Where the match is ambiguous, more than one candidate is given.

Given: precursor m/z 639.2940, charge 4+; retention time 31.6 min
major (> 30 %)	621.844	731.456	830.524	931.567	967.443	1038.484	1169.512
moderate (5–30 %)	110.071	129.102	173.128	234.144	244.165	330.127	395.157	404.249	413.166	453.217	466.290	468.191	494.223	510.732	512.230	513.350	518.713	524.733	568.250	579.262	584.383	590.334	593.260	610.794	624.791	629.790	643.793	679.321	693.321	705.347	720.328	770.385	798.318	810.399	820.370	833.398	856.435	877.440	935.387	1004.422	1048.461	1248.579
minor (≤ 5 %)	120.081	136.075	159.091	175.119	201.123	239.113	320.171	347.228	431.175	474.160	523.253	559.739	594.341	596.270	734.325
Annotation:
mz,ion
1038.484,y9
967.443,y8
1169.512,y10
568.250,b10 2+
1248.579,b11
820.370,y7
590.334,y5
624.791,b11 2+
693.321,b12 2+
705.347,y6
404.249,y4
110.071,H immonium
234.144,y2
512.230,y13 3+
510.732,b9 2+
173.128,a2
129.102,y1-H2O
474.160,DDWG internal
201.123,b2
120.081,F immonium
159.091,W immonium
559.739,b10-NH3 2+
320.171,b3-H2O
347.228,y3
Match: VTHNGLC[Propionamide]HSDLHMAFDDWGISK (confidence 65%)
Neutral mass: 2553.147 Da

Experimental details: The material is from Polytomella sp. SAG 198.80. The sample was digested using trypsin. Instrument used: Q Exactive HF.